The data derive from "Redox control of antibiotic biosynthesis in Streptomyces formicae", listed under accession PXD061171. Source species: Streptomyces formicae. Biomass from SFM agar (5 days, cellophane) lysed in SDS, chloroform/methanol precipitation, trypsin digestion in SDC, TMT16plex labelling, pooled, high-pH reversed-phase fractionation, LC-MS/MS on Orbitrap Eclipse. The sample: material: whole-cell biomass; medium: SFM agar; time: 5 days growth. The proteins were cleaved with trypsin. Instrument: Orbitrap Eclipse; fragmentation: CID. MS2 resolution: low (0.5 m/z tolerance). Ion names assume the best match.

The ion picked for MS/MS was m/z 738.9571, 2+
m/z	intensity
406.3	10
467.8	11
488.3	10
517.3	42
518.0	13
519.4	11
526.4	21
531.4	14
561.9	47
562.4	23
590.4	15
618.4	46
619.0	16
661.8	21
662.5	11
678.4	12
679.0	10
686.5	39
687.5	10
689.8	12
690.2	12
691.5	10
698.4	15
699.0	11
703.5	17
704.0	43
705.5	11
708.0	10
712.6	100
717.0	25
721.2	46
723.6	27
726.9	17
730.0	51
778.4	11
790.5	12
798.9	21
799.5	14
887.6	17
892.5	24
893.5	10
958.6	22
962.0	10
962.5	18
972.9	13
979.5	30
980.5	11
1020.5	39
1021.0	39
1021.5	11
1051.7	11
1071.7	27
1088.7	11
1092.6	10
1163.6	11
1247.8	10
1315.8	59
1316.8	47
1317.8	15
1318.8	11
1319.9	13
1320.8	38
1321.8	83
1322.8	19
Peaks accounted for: 887.6 [y8], 958.6 [y9], 1071.7 [y10], 406.3 [b1], 519.4 [b2], 590.4 [b3], 790.5 [b5], 1088.7 [b8], 562.4 [a3], 730.0 [parent-H2O^2]
Sequences that fit:
  [+304.2071]-TLATVQGILTR | 90%
Explained intensity: 14%; Backbone bonds with an ion: 5 of 10